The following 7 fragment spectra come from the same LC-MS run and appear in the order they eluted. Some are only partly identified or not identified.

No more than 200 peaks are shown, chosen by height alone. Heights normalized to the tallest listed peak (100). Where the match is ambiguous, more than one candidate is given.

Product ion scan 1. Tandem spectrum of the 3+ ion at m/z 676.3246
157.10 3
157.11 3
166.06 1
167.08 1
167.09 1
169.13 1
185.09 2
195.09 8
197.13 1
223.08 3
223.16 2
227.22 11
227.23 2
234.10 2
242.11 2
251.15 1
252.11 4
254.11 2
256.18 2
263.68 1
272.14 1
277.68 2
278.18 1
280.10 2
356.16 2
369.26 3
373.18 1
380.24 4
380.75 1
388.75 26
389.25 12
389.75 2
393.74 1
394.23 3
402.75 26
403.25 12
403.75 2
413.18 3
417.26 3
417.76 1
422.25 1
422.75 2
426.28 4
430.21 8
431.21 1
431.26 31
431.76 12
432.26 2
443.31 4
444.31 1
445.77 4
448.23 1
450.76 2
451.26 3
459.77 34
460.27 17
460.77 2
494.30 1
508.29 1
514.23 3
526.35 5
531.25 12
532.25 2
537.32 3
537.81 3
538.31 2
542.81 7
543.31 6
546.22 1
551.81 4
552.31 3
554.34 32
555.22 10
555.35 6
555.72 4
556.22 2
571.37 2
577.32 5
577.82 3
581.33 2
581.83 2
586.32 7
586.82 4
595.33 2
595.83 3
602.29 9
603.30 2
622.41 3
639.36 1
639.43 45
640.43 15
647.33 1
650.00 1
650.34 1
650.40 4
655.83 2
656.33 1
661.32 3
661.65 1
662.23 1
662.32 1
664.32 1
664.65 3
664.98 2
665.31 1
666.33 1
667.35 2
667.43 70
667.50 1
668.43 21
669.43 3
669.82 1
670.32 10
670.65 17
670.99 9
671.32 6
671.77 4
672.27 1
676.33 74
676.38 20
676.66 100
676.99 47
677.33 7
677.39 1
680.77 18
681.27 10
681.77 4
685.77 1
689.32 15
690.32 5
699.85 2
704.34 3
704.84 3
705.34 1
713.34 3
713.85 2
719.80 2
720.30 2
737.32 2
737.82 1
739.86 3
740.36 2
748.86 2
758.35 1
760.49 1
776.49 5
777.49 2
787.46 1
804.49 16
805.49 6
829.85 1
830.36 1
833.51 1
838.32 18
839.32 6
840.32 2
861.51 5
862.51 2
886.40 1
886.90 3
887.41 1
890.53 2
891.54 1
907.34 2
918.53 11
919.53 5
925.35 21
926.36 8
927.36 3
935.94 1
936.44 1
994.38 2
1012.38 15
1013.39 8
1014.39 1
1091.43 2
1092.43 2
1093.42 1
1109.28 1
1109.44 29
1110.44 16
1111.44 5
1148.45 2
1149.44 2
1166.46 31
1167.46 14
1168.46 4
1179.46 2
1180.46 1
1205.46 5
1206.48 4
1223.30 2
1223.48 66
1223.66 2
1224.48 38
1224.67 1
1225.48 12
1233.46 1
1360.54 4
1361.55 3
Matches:
  RVLGQLHGGPSSC[+45.9877]SATGTN[-17.0265]R, probability 40%
  something else, probability 60%
Neutral mass: 2025.952 Da
Ion assignments: 676.66 -> precursor+++ isotope; 676.33 -> precursor+++; 667.43 -> b6; 1223.48 -> y13; 676.99 -> precursor+++ 2nd isotope; 639.43 -> a6; 1224.48 -> y13 isotope; 459.77 -> b9++; 554.34 -> b5; 1166.46 -> y12; 431.26 -> b8++; 1109.44 -> y11; 402.75 -> b7++; 925.35 -> y9; 668.43 -> b6 isotope; 680.77 -> y14++; 838.32 -> y8; 670.65 -> precursor-NH3+++; 460.27 -> b9++ isotope; 804.49 -> b7; 1110.44 -> y11 isotope; 689.32 -> y7; 1012.38 -> y10; 640.43 -> a6 isotope; 1167.46 -> y12 isotope; 531.25 -> y5; 403.25 -> b7++ isotope; 1225.48 -> y13 2nd isotope; 431.76 -> b8++ isotope; 918.53 -> b9; 670.32 -> precursor-H2O+++; 681.27 -> y14++ isotope; 555.22 -> y11++; 670.99 -> precursor-NH3+++ isotope; 602.29 -> y6; 430.21 -> y4; 1013.39 -> y10 isotope; 195.09 -> HG internal; 926.36 -> y9 isotope; 677.33 -> precursor+++ 3rd isotope; 586.32 -> b12-H2O++; 542.81 -> b11-H2O++; 671.32 -> precursor-NH3+++ 2nd isotope; 839.32 -> y8 isotope; 555.35 -> b5 isotope; 543.31 -> b11-H2O++ isotope; 805.49 -> b7 isotope; 1111.44 -> y11 2nd isotope; 1205.46 -> y13-H2O; 776.49 -> a7; 861.51 -> b8; 690.32 -> y7 isotope; 526.35 -> a5; 919.53 -> b9 isotope; 551.81 -> b11++; 586.82 -> b12-H2O++ isotope; 681.77 -> y14++ 2nd isotope; 252.11 -> HGG internal; 671.77 -> y14-H2O++; 1206.48 -> y13-H2O isotope; 1360.54 -> y14; 426.28 -> b4; 1168.46 -> y12 2nd isotope; 650.40 -> b6-NH3; 555.72 -> y11++ isotope; 704.34 -> b14-H2O++; 704.84 -> b14-H2O++ isotope; 451.26 -> b9-NH3++; 927.36 -> y9 2nd isotope; 157.11 -> y1-H2O; 739.86 -> b15-H2O++; 552.31 -> b11++ isotope; 1361.55 -> y14 isotope; 669.43 -> b6 2nd isotope; 537.32 -> b5-NH3; 369.26 -> b3; 413.18 -> y4-NH3; 514.23 -> y5-NH3; 886.90 -> y18++ isotope; 394.23 -> b7-NH3++; 713.34 -> b14++; 157.10 -> PS-CO internal; 994.38 -> y10-H2O; 890.53 -> a9; 256.18 -> b2; 603.30 -> y6 isotope; 532.25 -> y5 isotope; 460.77 -> b9++ 2nd isotope; 907.34 -> y9-H2O; 748.86 -> b15++; 223.16 -> LH-CO internal; 840.32 -> y8 2nd isotope; 1091.43 -> y11-H2O; 740.36 -> b15-H2O++ isotope; 432.26 -> b8++ 2nd isotope; 1148.45 -> y12-H2O; 422.75 -> b8-NH3++; 777.49 -> a7 isotope; 713.85 -> b14++ isotope; 450.76 -> b9-H2O++; 356.16 -> y3-NH3; 403.75 -> b7++ 2nd isotope; 556.22 -> y11++ 2nd isotope; 185.09 -> PS internal; 242.11 -> GPS internal; 862.51 -> b8 isotope; 277.68 -> b5++; 1149.44 -> y12-NH3; 595.33 -> b12++; 1092.43 -> y11-H2O isotope; 737.32 -> y15++; 422.25 -> b8-H2O++; 886.40 -> y18++; 935.94 -> y19++; 830.36 -> y17++ isotope; 251.15 -> LH internal; 1014.39 -> y10 2nd isotope; 167.08 -> PS-H2O internal; 672.27 -> y14-H2O++ isotope; 833.51 -> a8; 167.09 -> HG-CO internal; 373.18 -> y3; 272.14 -> y2; 1093.42 -> y11-H2O 2nd isotope; 508.29 -> b10++; 936.44 -> y19++ isotope; 705.34 -> b14-H2O++ 2nd isotope; 393.74 -> b7-H2O++; 546.22 -> y11-H2O++; 669.82 -> b13++; 737.82 -> y15++ isotope; 278.18 -> b5++ isotope; 887.41 -> y18++ 2nd isotope; 787.46 -> b7-NH3; 829.85 -> y17++; 431.21 -> y4 isotope; 891.54 -> a9 isotope

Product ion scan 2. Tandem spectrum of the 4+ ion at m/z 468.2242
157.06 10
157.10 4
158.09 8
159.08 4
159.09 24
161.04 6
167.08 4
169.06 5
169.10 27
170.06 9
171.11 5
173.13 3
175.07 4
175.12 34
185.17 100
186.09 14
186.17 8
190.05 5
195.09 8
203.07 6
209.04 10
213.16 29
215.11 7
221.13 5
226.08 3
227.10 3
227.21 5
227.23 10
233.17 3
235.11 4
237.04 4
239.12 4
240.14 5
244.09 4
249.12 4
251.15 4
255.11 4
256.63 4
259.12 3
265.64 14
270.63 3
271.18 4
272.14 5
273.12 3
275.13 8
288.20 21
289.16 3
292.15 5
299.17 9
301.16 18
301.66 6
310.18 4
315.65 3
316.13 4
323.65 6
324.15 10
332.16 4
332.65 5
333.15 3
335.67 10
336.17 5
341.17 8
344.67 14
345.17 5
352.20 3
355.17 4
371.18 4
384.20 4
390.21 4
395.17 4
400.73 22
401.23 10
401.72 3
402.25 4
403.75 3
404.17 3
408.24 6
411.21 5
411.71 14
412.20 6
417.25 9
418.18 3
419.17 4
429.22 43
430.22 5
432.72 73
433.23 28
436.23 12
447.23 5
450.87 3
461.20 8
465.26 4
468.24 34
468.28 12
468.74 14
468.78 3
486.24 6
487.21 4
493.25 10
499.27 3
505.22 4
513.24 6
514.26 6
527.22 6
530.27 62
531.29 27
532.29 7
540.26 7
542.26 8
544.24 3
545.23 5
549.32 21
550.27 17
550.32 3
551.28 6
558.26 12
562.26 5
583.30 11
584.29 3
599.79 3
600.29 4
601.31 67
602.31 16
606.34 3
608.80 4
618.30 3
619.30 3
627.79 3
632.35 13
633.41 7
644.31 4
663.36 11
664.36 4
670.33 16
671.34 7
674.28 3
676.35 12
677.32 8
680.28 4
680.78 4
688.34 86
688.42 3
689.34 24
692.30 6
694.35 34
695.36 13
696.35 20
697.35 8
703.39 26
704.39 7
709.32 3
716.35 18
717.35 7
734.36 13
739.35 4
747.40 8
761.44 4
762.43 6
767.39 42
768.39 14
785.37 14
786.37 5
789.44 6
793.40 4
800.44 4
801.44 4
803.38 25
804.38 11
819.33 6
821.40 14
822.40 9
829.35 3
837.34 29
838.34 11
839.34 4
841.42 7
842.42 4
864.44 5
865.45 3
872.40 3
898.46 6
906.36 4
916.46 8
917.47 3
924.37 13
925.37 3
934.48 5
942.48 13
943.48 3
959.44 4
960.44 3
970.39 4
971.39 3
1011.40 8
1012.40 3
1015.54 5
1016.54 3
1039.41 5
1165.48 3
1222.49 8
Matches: unidentified
Neutral mass: 1868.868 Da

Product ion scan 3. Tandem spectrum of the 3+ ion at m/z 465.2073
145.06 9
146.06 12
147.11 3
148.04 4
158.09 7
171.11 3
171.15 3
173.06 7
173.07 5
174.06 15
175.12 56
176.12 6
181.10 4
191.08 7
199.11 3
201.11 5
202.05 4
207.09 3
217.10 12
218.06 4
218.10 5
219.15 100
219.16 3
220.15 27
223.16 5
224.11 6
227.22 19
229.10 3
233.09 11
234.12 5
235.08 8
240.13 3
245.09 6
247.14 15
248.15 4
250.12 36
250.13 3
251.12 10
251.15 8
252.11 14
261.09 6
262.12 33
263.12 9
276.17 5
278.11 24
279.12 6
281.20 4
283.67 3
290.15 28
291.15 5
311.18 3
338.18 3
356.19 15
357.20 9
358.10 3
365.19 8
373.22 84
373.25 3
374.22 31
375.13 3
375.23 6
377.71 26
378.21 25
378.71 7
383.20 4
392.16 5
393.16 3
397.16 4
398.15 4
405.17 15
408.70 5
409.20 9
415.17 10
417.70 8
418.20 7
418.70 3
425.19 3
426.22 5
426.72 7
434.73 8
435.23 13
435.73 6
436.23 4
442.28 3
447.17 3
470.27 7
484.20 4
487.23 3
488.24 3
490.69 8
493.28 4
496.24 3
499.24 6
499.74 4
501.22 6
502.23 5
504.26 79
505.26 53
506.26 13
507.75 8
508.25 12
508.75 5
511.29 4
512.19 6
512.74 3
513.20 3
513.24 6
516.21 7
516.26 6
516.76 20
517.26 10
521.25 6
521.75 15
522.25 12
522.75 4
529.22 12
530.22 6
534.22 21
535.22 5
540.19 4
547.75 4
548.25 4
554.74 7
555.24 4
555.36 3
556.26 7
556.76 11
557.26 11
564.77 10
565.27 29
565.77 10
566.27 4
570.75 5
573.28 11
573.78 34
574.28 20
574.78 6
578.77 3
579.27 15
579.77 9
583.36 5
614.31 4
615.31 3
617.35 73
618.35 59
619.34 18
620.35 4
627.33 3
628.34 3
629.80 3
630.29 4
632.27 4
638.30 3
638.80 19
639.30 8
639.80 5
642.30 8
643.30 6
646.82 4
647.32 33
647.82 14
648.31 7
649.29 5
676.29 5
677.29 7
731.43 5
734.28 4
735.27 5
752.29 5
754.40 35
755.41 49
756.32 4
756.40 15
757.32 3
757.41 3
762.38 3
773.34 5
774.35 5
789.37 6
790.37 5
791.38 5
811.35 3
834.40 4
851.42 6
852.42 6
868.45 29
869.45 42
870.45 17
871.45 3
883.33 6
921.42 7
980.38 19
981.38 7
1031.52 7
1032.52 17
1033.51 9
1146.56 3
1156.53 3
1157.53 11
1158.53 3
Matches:
  DGIKPMW(diox)EDDR, probability 40%
  something else, probability 60%
Neutral mass: 1392.600 Da
Ion assignments: 175.12 -> y1; 290.15 -> y2; 534.22 -> y4; 980.38 -> y7; 405.17 -> y3; 247.14 -> b5-H2O++; 145.06 -> a2; 490.69 -> y7++; 158.09 -> y1-NH3; 554.74 -> y8++; 173.06 -> b2; 516.21 -> y4-H2O; 981.38 -> y7 isotope; 883.33 -> y6; 176.12 -> y1 isotope; 735.27 -> y5-NH3; 752.29 -> y5; 291.15 -> y2 isotope; 535.22 -> y4 isotope; 511.29 -> b5; 555.24 -> y8++ isotope; 734.28 -> y5-H2O; 493.28 -> b5-H2O; 199.11 -> b4-NH3++

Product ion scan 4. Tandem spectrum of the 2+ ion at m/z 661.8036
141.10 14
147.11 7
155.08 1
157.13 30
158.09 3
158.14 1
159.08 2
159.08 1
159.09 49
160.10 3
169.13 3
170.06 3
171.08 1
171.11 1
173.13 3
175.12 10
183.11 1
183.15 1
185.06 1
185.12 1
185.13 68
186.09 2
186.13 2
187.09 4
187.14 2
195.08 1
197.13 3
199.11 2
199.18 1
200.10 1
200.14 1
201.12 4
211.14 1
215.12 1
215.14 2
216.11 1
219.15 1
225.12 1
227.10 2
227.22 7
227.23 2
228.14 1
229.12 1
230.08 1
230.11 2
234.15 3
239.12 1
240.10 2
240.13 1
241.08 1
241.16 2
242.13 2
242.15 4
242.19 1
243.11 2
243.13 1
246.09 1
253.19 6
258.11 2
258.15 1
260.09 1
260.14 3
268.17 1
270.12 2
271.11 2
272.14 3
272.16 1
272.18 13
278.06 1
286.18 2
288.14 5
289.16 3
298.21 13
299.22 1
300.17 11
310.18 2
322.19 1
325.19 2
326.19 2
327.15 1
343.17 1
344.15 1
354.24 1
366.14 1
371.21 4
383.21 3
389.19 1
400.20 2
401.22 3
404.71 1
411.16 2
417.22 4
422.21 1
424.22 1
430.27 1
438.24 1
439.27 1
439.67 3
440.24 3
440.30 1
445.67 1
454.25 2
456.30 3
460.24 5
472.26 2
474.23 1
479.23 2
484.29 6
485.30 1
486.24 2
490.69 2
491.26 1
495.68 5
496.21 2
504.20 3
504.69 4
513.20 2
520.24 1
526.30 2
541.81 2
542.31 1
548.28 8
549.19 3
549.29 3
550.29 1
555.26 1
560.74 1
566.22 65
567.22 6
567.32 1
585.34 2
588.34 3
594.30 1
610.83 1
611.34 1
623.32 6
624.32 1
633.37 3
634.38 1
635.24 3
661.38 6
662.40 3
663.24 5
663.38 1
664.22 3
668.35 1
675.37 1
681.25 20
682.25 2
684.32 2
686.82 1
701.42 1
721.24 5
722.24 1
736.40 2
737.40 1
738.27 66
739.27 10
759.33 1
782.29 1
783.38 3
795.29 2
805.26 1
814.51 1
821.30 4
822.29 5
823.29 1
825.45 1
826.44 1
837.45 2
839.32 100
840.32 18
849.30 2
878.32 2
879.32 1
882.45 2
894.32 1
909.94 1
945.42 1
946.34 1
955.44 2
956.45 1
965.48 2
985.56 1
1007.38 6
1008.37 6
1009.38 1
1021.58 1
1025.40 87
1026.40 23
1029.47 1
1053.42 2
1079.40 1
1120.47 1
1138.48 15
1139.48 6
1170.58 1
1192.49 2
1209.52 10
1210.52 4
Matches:
  IAIWTGN[+0.9840]C[+45.9877]QNR, probability 90%
Organism: Danio rerio | Neutral mass: 1321.593 Da
Ion assignments: 839.32 -> y7; 1025.40 -> y8; 185.13 -> b2; 738.27 -> y6; 566.22 -> y4; 159.09 -> Imm-W; 157.13 -> a2; 1026.40 -> y8 isotope; 681.25 -> y5; 840.32 -> y7 isotope; 1138.48 -> y9; 272.18 -> IW-CO internal; 298.21 -> b3; 300.17 -> IW internal; 175.12 -> y1; 739.27 -> y6 isotope; 1209.52 -> y10; 567.22 -> y4 isotope; 1007.38 -> y8-H2O; 1008.37 -> y8-NH3; 484.29 -> b4; 1139.48 -> y9 isotope; 721.24 -> y6-NH3; 288.14 -> WT internal; 822.29 -> y7-NH3; 417.22 -> y3; 821.30 -> y7-H2O; 1210.52 -> y10 isotope; 371.21 -> AIW internal; 504.69 -> y8-NH3++; 383.21 -> IWT-H2O internal; 289.16 -> y2; 272.14 -> y2-NH3; 401.22 -> IWT internal; 260.14 -> WT-CO internal; 664.22 -> y5-NH3; 160.10 -> Imm-W isotope; 158.09 -> y1-NH3; 504.20 -> y8-H2O++; 549.19 -> y4-NH3; 456.30 -> a4; 400.20 -> y3-NH3; 159.08 -> TG internal; 472.26 -> AIWT internal; 411.16 -> y7-H2O++; 186.13 -> b2 isotope; 585.34 -> b5; 513.20 -> y8++; 270.12 -> WT-H2O internal; 1192.49 -> y10-NH3; 682.25 -> y5 isotope; 560.74 -> y9-H2O++; 1009.38 -> y8-NH3 isotope; 278.06 -> C[+45.9877]Q internal; 823.29 -> y7-NH3 isotope; 1120.47 -> y9-H2O; 485.30 -> b4 isotope; 722.24 -> y6-NH3 isotope; 299.22 -> b3 isotope; 158.14 -> a2 isotope

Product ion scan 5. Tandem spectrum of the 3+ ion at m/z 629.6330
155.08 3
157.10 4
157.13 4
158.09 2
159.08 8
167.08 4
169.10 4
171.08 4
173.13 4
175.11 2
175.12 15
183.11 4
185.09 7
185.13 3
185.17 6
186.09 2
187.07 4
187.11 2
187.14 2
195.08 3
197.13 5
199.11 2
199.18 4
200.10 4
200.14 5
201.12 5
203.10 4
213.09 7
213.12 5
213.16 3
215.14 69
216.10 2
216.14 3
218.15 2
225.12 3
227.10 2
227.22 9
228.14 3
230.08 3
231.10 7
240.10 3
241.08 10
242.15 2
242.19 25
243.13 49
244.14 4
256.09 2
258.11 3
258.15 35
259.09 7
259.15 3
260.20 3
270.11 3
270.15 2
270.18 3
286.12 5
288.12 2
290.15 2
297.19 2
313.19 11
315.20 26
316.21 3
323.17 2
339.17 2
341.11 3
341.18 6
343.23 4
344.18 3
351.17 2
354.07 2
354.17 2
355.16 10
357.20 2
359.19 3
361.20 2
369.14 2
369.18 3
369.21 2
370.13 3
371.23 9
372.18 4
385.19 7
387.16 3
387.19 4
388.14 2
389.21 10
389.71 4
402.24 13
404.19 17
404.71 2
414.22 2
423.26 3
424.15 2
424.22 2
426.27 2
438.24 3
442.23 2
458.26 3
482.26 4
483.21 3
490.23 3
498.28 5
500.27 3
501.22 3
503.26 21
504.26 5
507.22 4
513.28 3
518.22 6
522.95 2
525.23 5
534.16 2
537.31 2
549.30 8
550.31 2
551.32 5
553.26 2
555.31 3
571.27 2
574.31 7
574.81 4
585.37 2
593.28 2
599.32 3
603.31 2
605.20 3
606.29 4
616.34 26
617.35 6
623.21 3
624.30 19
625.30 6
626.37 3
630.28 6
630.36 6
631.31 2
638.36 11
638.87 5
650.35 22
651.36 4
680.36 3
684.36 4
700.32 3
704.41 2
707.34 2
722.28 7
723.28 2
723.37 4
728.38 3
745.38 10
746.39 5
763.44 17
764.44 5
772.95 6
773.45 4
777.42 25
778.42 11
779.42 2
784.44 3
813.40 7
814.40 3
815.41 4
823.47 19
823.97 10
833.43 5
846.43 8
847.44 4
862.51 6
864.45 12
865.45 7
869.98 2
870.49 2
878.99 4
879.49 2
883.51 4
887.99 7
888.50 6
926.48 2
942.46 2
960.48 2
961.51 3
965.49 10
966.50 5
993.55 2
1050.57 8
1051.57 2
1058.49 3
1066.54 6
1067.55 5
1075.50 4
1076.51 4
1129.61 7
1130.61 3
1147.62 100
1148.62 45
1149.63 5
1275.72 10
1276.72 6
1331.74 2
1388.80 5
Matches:
  ADS(ph)PTAVVTTSPEQYIK, probability 85%
  ADSPT(ph)AVVTTSPEQYIK, probability 5%
Mods: phosphorylation on S3 | Backbone bonds with an ion: 12 of 16 | Organism: Danio rerio | Neutral mass: 1885.877 Da
Ion assignments, taking the likeliest candidate: 777.42 -> y6; 242.19 -> y2-H2O; 624.30 -> b7-H3PO4; 864.45 -> y7; 778.42 -> y6 isotope; 389.21 -> y6++; 355.16 -> PEQ internal; 965.49 -> y8; 371.23 -> TAVV internal; 159.08 -> a2; 846.43 -> y7-H2O; 722.28 -> b7; 865.45 -> y7 isotope; 518.22 -> PEQY internal; 1066.54 -> y9; 625.30 -> b7-H3PO4 isotope; 525.23 -> b6-H3PO4; 966.50 -> y8 isotope; 551.32 -> y4; 1067.55 -> y9 isotope; 723.37 -> b8-H3PO4; 387.19 -> TTSP internal; 187.07 -> b2; 389.71 -> y6++ isotope; 847.44 -> y7-H2O isotope; 623.21 -> b6; 423.26 -> y3; 605.20 -> b6-H2O; 680.36 -> y5; 260.20 -> y2; 270.18 -> AVV internal; 354.07 -> b3; 534.16 -> b5-H2O; 256.09 -> b3-H3PO4; 723.28 -> b7 isotope; 779.42 -> y6 2nd isotope; 270.15 -> PTA internal; 369.21 -> PTAV internal; 631.31 -> PEQYI internal

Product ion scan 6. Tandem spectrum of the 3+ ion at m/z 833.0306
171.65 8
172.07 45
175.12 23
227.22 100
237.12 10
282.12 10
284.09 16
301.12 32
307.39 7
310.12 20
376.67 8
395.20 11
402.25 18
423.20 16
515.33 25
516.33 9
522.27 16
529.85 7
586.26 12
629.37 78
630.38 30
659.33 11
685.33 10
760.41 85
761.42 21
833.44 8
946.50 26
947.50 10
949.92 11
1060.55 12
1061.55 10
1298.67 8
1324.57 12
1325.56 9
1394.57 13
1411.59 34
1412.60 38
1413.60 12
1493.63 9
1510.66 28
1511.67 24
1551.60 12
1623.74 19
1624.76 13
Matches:
  NGETYN[+0.9840]GHLVSC[+45.9877]DNWMNINLR, probability 90%
Organism: Danio rerio | Neutral mass: 2496.070 Da
Ion assignments: 760.41 -> y6; 629.37 -> y5; 172.07 -> b2; 1412.60 -> y11 isotope; 1411.59 -> y11; 301.12 -> b3; 630.38 -> y5 isotope; 1510.66 -> y12; 946.50 -> y7; 515.33 -> y4; 1511.67 -> y12 isotope; 175.12 -> y1; 761.42 -> y6 isotope; 310.12 -> N[+0.9840]GH internal; 1623.74 -> y13; 402.25 -> y3; 423.20 -> N[+0.9840]GHL internal; 284.09 -> b3-NH3; 1394.57 -> y11-NH3; 1624.76 -> y13 isotope; 1413.60 -> y11 2nd isotope; 1551.60 -> b14; 1324.57 -> y10; 947.50 -> y7 isotope; 1493.63 -> y12-NH3; 516.33 -> y4 isotope

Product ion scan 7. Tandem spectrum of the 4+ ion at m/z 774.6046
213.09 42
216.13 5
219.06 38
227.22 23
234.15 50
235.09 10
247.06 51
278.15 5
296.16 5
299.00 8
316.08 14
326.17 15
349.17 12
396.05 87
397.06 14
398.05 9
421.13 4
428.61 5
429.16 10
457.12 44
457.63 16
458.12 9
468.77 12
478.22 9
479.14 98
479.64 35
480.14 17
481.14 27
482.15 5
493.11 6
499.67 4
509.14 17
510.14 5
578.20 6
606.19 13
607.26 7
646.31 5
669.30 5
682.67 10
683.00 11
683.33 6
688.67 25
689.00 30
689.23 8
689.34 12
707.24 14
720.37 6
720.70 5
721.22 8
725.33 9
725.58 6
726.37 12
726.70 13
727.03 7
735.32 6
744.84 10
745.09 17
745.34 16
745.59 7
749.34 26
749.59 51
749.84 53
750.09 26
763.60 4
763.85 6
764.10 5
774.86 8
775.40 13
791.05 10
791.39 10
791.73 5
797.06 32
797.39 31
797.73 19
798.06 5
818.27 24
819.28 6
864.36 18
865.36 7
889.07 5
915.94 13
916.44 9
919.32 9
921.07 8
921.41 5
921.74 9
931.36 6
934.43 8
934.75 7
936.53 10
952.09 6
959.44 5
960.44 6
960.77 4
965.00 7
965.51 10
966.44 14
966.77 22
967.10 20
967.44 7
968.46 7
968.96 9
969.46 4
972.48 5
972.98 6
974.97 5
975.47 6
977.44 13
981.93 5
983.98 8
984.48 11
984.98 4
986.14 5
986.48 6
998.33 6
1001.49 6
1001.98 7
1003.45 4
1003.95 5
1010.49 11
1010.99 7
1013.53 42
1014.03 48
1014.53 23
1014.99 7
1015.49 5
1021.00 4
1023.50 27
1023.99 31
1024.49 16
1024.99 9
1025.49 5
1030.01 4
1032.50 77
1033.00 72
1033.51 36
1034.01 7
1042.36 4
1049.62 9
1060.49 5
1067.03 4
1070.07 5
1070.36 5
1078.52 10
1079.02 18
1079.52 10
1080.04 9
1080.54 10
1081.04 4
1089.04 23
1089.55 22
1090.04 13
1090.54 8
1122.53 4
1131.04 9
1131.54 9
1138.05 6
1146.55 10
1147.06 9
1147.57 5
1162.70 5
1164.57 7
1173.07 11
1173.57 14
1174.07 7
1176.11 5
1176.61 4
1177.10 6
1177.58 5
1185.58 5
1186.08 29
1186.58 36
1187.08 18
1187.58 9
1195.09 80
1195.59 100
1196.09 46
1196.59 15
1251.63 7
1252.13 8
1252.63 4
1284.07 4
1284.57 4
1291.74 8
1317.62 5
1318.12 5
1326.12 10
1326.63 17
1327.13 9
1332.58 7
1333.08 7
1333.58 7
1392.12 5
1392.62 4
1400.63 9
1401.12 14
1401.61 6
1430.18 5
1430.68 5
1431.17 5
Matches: no reliable match
Neutral mass: 3094.389 Da

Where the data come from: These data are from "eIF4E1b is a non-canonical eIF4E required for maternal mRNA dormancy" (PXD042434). Sample origin: Danio rerio. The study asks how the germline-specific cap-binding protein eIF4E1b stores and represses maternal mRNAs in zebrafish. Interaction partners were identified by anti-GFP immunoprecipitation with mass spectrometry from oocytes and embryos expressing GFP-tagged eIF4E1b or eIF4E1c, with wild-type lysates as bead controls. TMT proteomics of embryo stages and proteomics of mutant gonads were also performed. The protein sample was treated with trypsin for digestion. Precursors were fragmented using HCD.